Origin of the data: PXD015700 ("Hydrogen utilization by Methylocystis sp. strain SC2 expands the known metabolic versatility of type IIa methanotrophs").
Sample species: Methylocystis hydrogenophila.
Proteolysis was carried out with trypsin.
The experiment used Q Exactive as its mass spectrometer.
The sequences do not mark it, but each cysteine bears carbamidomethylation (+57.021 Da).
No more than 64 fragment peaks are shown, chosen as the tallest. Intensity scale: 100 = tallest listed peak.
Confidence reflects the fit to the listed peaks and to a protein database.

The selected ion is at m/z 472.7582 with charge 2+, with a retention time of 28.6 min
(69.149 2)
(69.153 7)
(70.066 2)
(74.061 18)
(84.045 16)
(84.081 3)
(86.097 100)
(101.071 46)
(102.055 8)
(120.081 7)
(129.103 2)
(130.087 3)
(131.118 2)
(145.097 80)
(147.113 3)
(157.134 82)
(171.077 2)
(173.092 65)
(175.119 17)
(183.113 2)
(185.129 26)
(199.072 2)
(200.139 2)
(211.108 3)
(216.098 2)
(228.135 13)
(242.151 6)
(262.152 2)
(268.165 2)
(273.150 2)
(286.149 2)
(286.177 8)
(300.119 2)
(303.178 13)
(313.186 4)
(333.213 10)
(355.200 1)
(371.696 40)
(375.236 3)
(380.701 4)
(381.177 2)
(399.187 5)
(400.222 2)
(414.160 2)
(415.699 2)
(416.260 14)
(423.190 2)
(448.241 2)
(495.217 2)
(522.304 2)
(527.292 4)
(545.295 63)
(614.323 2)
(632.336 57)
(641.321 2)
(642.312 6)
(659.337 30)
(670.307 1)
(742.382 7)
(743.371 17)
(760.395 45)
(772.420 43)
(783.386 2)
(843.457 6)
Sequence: TALNPDSVK, 90%
Formula: C40H69N11O15
Monoisotopic mass: 943.4975 Da
Precursor mass error: +4.6 ppm
Explained intensity: 62%
Cleavages seen: 7 of 8
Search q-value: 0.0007
From protein: Large ribosomal subunit protein uL10 (rplJ, A0A3G8M165)
Location: 113-121
Measured neutral mass: 943.502 Da
Order not shown by the fragments: S7-V8
Ions assigned:
86.097,imm. L/I
157.134,internal AL-28
145.097,a2
173.092,b2
545.295,y5
772.420,y7
659.337,y6
185.129,internal AL
74.061,a1
228.135,internal LN
333.213,y3
286.177,b3
843.457,y8
642.312,y6-17
399.187,internal PDSV
84.081,imm. K-17
130.087,y1-17
147.113,y1
414.160,internal NPDS
300.119,internal PDS
129.103,y1-18
448.241,y4
70.066,imm. P
641.321,y6-18
273.150,y5^2
400.222,b4
268.165,b3-18
200.139,internal LN-28